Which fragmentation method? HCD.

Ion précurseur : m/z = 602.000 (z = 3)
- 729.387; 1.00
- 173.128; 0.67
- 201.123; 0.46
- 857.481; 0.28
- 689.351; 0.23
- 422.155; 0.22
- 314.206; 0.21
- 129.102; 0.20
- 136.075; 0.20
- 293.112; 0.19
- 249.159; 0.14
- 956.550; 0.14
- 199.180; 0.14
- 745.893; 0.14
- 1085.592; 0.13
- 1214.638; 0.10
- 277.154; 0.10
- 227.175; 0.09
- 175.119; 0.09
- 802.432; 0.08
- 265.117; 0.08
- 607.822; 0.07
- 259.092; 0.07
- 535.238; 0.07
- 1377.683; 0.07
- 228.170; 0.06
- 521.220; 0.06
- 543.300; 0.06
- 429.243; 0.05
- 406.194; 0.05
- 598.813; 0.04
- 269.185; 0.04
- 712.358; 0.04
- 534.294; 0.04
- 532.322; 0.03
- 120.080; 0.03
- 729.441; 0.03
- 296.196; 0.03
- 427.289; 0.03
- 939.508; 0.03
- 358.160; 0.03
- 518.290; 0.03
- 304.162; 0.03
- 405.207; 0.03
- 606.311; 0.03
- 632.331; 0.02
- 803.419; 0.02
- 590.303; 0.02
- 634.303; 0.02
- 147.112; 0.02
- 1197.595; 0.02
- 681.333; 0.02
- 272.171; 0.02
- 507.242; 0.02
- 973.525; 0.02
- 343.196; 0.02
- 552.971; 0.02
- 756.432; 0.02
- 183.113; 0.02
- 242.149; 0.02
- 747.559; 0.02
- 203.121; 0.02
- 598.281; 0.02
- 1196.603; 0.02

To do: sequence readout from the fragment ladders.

Given a precursor m/z of 602.000 and a charge of 3+, the neutral mass equals 1802.978 Da.

In the y series, reading runs from the C-terminus and begins at water plus a proton (19.018):
y1 175.119: +156.101 = R
y2 304.162: +129.043 = E
y3 405.207: +101.045 = T
y4 518.290: +113.083 = L/I
y5 632.331: +114.041 = N
y6 729.387: +97.056 = P
y7 857.481: +128.094 = K
y8 956.550: +99.069 = V
y9 1085.592: +129.042 = E
y10 1214.638: +129.046 = E
y11 1377.683: +163.045 = Y
From the end of the y ladder to the whole peptide (MH+): 426.30 = residues not identified by this step

b ladder (N-terminus first), start = proton (1.007):
b2 201.123: +200.116 = perhaps L/I + S, or T + V (order unknown)
b3 314.206: +113.083 = L/I
b4 427.289: +113.083 = L/I

The steps fix [200.116]LLYEEVKPNLTER, where a mass stands for residues that they leave open. Each L may be isoleucine.

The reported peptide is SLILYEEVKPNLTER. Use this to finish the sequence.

SL weighs 200.116, for the gap of 200.116.
Peptide mass: 1802.978 Da (calculated).

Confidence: near certain, 99%
Identified fragments: 175.119 y1 +R; 304.162 y2 +E; 405.207 y3 +T; 518.290 y4 +L; 632.331 y5 +N; 729.387 y6 +P; 857.481 y7 +K; 429.243 y7++; 956.550 y8 +V; 1085.592 y9 +E; 543.300 y9++; 1214.638 y10 +E; 607.822 y10++; 1377.683 y11 +Y; 689.351 y11++; 745.893 y12++ +L; 802.432 y13++ +I; 201.123 b2 +SL; 314.206 b3 +I; 427.289 b4 +L; 712.358 y6-NH3; 534.294 y9-H2O++; 598.813 y10-H2O++; 183.113 b2-H2O; 296.196 b3-H2O; 173.128 a2; 199.180 int(LI-CO); 227.175 int(LI); 228.170 int(VK); 249.159 int(LY-CO); 259.092 int(EE); 265.117 int(YE-CO); 277.154 int(LY); 293.112 int(YE); 358.160 int(EEV); 406.194 int(LYE); 422.155 int(YEE); 521.220 int(YEEV); 535.238 int(LYEE); 136.075 imm. Y